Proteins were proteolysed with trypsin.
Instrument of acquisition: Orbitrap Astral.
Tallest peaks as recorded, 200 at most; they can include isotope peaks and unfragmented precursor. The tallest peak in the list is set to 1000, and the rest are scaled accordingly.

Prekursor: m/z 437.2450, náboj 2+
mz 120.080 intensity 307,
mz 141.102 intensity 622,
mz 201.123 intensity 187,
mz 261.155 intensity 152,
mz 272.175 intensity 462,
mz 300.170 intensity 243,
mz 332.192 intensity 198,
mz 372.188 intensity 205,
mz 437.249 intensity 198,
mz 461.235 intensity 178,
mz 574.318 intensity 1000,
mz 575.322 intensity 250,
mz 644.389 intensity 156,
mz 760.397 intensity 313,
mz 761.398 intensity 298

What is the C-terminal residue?
K, that is, lysine.

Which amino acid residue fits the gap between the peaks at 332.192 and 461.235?
With a residue mass of 129.043, glutamate (E) matches the gap of 129.043.

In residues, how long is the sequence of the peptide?
Number of residues: 8.

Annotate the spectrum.
  261.16 y3
  332.19 y4
  461.24 y5
  574.32 y6
  760.40 y7
  300.17 b2
  372.19 y7-NH3++
  272.18 a2
  575.32 y6 isotope
  761.40 y7 isotope

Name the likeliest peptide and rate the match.
IWLEAGGK
Estimated probability: 0.99

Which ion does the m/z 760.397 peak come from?
m/z 760.397 is assigned as y7, that is, the last 7 residues (WLEAGGK), charge 1+.

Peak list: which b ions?
b2.

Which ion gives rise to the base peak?
The ion at m/z 574.318 is y6, corresponding to the last 6 residues (LEAGGK), charge 1+.